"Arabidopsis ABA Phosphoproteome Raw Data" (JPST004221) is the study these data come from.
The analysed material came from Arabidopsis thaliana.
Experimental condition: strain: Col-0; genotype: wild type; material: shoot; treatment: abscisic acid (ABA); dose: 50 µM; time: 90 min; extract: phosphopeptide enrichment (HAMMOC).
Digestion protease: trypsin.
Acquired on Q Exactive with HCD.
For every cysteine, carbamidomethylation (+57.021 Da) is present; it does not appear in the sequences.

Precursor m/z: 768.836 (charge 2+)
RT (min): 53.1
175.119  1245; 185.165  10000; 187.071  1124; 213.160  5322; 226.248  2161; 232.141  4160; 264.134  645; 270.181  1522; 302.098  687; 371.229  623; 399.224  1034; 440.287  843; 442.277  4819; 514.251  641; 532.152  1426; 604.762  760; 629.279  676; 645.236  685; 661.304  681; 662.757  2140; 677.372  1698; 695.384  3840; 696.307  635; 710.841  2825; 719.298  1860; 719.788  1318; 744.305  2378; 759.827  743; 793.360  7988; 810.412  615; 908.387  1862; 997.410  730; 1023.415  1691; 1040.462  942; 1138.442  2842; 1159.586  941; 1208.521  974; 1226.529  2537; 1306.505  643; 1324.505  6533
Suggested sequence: VLGEDDDPSS(ph)PIGR - 80%; VLGEDDDPS(ph)SPIGR - 20%
Precursor neutral mass: 1535.657 Da
Matched peaks (best match): 175.12 -> y1 | 185.17 -> a2 | 187.07 -> int. GE | 213.16 -> b2 | 232.14 -> y2 | 270.18 -> b3 | 302.10 -> int. GED | 371.23 -> a4 | 399.22 -> b4 | 442.28 -> y4 | 514.25 -> b5 | 629.28 -> b6 | 662.76 -> y12++ | 695.38 -> y7-H3PO4 | 696.31 -> y6 | 719.30 -> y13++ | 744.31 -> b7 | 759.83 -> precursor-H2O++ | 793.36 -> y7 | 810.41 -> y8-H3PO4 | 908.39 -> y8 | 997.41 -> b10-H3PO4 | 1023.42 -> y9 | 1040.46 -> y10-H3PO4 | 1138.44 -> y10 | 1226.53 -> y12-H3PO4 | 1306.51 -> y12-H2O | 1324.51 -> y12